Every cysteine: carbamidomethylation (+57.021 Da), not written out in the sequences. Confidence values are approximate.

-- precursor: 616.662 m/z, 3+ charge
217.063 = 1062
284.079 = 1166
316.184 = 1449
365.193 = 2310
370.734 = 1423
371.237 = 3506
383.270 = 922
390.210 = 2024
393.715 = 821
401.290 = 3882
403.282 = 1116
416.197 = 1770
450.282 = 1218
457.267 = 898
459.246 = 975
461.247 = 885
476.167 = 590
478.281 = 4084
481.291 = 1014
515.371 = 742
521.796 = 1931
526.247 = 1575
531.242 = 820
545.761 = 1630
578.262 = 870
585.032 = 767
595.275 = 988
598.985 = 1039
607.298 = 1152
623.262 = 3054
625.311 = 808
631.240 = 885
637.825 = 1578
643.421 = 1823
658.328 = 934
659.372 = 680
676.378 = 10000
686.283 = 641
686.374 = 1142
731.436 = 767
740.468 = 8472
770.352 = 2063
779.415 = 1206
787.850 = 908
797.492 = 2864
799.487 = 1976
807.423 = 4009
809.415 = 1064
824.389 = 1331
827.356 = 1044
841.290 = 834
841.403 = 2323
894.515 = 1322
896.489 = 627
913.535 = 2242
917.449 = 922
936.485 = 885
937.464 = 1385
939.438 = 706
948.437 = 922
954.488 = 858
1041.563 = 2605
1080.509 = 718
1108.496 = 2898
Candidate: NLHIPTMEN[+0.9840]GPELILR 85%
PTMs: deamidation on N9; Matched intensity: 48%; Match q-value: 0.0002; Source protein: Branched-chain-amino-acid aminotransferase, mitochondrial (BCAT2, O15382); Residues: 356-371; Organism: Homo sapiens; Order not shown by the fragments: N1-H3, P5-T6, E8-N9, E12-L13, I14-R16
Fragment annotation: 365.193 [b3], 370.734 [y6++], 401.290 [y3], 450.282 [a4], 461.247 [b4-NH3], 478.281 [b4], 526.247 [b9++], 545.761 [b10-H2O++], 631.240 [PTMEN[+0.9840]G internal], 643.421 [y5], 676.378 [b6], 740.468 [y6], 797.492 [y7], 807.423 [b7], 894.515 [y8-H2O], 1041.563 [y9], 1108.496 [b10]

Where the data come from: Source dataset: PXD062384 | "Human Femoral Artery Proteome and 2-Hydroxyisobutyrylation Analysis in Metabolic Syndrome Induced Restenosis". In terms of species, the sample is from Homo sapiens. The proteins underwent trypsin digestion. Data were collected on timsTOF Pro. Fragment m/z values are singly charged equivalents where a charge could be assigned, and as recorded otherwise.